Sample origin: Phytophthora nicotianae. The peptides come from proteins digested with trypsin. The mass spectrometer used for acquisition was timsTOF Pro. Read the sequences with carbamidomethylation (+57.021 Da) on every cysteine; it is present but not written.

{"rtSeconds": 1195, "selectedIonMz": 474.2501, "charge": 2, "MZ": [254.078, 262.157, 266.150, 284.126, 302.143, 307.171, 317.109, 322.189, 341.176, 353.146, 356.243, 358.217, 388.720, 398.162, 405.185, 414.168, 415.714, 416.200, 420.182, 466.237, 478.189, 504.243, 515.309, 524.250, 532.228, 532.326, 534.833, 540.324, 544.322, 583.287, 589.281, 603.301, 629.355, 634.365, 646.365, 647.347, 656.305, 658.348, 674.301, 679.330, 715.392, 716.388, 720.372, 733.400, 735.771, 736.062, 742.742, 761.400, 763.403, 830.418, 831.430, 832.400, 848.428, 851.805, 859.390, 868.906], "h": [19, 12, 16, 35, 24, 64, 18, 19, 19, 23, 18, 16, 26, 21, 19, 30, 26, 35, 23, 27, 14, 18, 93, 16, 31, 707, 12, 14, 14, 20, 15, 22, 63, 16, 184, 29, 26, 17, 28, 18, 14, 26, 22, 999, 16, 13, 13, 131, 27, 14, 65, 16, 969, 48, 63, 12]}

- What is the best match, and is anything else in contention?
  VDSNPLFR
Conf.: confident

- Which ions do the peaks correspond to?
  284.126 = b3-18, 317.109 = int DSN, 322.189 = y2, 415.714 = y7-18^2, 416.200 = y7-17^2, 532.326 = y4, 646.365 = y5, 715.392 = y6-18, 733.400 = y6, 830.418 = y7-18, 848.428 = y7

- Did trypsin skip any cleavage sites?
  It has none.

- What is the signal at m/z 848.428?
  Peak at m/z 848.428, assigned y7: the last 7 residues (DSNPLFR), charge 1+.

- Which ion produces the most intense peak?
  Peak m/z 733.400 -> y6: the last 6 residues (SNPLFR), charge 1+.

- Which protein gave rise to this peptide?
  1,3-beta-glucan synthase (L914_12187, W2N2I9), residues 915 to 922; it is shared, with other genes numbering 2.